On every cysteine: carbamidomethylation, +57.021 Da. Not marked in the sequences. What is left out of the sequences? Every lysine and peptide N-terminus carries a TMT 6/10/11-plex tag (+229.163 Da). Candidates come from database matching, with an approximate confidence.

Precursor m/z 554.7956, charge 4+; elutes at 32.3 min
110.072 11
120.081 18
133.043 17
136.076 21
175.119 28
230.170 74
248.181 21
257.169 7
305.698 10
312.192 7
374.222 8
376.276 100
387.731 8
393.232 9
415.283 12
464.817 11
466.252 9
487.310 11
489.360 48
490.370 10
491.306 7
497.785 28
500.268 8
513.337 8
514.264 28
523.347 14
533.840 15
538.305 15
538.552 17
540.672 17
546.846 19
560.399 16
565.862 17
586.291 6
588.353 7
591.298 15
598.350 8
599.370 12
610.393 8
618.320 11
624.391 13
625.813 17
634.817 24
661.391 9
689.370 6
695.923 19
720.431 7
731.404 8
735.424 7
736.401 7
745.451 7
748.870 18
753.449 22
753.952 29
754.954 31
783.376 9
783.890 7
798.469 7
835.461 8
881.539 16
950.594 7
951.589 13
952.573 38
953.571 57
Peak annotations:
133.04 C(cam) immonium
230.17 whole tag
376.28 y1
466.25 y6-NH3²⁺
489.36 y2
514.26 b7²⁺
560.40 y3
591.30 b9²⁺
598.35 b3
625.81 b10-H2O²⁺
634.82 b10²⁺
720.43 y4
748.87 b12²⁺
835.46 y5
Best match: RPDAPTCPGSLDCALK
Reliability: firm, 99%
Mods: only the fixed ones | Chemical formula: C88[13C]8H160N24[15N]2O29S2 | Precursor error: +1.7 ppm | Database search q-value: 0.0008 | Protein: Neural proliferation differentiation and control protein 1 (Npdc1, F7EWX9) | Location: 36-51 | Residues the ladder does not order: R1-D3, A4-C7, P8-G9

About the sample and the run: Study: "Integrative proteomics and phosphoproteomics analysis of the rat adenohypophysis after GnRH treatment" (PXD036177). The biological source of the sample is Rattus norvegicus. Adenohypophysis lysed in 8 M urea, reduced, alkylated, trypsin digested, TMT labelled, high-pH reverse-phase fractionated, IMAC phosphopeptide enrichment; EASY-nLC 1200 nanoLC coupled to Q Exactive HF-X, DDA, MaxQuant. The protease used was trypsin. Method used for fragmentation: HCD.